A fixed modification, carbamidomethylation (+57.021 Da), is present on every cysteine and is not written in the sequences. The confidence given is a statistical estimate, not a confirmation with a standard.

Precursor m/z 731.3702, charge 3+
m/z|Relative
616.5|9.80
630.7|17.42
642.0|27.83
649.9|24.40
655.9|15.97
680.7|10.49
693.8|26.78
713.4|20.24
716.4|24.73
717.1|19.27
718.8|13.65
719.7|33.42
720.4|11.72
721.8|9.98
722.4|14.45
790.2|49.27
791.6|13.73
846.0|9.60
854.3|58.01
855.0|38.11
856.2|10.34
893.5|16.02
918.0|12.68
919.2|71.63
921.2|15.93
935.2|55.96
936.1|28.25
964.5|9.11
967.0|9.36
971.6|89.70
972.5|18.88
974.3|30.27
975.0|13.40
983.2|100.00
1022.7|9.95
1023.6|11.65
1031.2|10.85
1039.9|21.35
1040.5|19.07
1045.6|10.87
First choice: INQEEFAEMQLNITDIKR
Probability: 0.99
Other possibilities: none close
Chemical formula: C94H154N26O32S
Monoisotopic mass: 2191.0943 Da
Intensity explained: 31%
Cleavages seen: 6 of 17
Protein's organism: Magallana gigas
Order not fixed by the main ion series: I1-N2, A7-E8, M9-R18
Identified fragments:
616.5 y10^2
716.4 y12^2
790.2 y13^2
854.3 y14^2
919.2 y15^2
983.2 y16^2

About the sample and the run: The sample material stems from Magallana gigas. Proteolytic enzyme: trypsin. Fragment tolerance: 0.5 m/z.